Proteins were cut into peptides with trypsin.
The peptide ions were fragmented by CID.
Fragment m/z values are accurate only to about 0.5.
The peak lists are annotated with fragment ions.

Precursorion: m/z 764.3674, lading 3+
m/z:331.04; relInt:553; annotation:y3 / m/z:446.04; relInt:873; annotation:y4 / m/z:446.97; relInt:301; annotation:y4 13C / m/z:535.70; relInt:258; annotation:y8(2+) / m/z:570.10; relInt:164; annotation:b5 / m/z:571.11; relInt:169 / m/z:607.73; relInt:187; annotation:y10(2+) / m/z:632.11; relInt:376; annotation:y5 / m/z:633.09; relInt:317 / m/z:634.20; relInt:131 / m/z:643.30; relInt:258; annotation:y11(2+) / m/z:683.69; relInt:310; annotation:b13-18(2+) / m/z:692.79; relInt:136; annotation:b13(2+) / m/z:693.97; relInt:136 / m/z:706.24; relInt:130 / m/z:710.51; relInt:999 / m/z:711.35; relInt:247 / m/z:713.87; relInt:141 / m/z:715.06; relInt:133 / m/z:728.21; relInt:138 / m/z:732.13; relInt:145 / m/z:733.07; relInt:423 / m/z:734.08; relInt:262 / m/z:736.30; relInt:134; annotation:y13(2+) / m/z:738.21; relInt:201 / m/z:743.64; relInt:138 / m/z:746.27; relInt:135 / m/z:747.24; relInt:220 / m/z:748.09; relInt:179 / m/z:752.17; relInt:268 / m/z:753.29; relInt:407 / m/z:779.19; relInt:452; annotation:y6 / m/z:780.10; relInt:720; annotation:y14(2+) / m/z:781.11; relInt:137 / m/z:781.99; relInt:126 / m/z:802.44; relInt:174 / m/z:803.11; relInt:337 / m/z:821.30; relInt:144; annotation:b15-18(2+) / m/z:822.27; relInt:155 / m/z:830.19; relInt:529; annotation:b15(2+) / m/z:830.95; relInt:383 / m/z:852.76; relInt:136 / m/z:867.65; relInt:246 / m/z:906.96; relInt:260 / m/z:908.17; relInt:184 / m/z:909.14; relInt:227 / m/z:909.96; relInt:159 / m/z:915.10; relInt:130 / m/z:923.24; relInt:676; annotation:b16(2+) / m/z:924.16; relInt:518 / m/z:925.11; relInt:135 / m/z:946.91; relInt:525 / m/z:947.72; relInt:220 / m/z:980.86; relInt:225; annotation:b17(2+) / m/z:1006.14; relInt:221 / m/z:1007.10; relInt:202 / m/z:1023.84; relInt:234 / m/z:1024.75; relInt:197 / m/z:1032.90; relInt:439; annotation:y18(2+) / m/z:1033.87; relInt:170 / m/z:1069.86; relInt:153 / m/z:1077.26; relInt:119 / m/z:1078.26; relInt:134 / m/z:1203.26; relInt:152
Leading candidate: LITELYSGEAGSYQFWDPSK
Confidence: 0.99
Mods: none
Formula: C106H151N23O34
Error: +0.4 ppm
Backbone bonds with an ion: 12 of 19
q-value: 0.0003
Observed mass: 2290.080 Da
Stretches of unproven order: T3-L5, G8-E9, G11-S12, P18-K20